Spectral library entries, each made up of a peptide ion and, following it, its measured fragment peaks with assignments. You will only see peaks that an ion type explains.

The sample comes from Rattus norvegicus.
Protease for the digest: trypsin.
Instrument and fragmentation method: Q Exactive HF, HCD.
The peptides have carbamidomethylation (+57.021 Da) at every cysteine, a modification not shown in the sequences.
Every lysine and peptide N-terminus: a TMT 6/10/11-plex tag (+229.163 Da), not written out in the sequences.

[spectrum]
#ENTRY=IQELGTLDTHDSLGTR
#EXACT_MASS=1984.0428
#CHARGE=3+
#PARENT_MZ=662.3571
peak;m/z (Th);rel. int.;Ion
1;101.0710;6;imm Q
2;102.0556;10;imm E
3;110.0717;100;imm H
4;158.0925;8;y1-NH3
5;175.1190;31;y1
6;230.1705;51;tag ion
7;239.1144;14;internal TH
8;253.0947;8;internal HD
9;315.2598;8;a1
10;333.1882;10;y3
11;343.2563;20;b1
12;354.1386;7;internal DTH
13;393.1984;44;y7 2+
14;443.7226;34;y8 2+
15;446.2729;9;y4
16;471.3132;16;b2
17;501.2364;9;y9 2+
18;533.3051;54;y5
19;557.7767;7;y10 2+
20;572.3657;8;a3
21;600.3560;58;b3
22;648.3323;83;y6
23;656.3530;24;precursor-H2O 3+
24;713.4429;25;b4
25;726.8809;14;b11 2+
26;770.4669;32;b5
27;785.3885;38;y7
28;853.5026;14;b6-H2O
29;854.4886;6;b6-NH3
30;871.5101;37;b6
31;886.4405;25;y8
32;1001.4640;39;y9
33;1099.6232;38;b8
34;1114.5592;10;y10
35;1200.6681;9;b9
36;1272.6293;9;y12
Assignment confidence: high

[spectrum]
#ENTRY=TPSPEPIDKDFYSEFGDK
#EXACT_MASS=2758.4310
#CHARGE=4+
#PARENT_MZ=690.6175
peak;m/z (Th);rel. int.;Ion
1;102.0555;5;imm E
2;120.0812;38;imm F
3;136.0761;26;imm Y
4;230.1705;45;tag ion
5;331.2191;9;b1
6;376.2761;100;y1
7;487.3056;6;a3
8;491.3037;19;y2
9;497.2915;10;b3-H2O
10;515.3043;22;b3
11;548.3253;48;y3
12;695.3954;16;y4
13;713.4036;5;a5
14;741.3964;20;b5
15;769.9308;9;b10 2+
16;770.4315;14;b10 2+ isotope
17;843.4670;6;b11 2+
18;911.4722;10;y6
19;1010.0247;9;y13 2+
20;1033.0322;8;b14 2+
Assignment confidence: high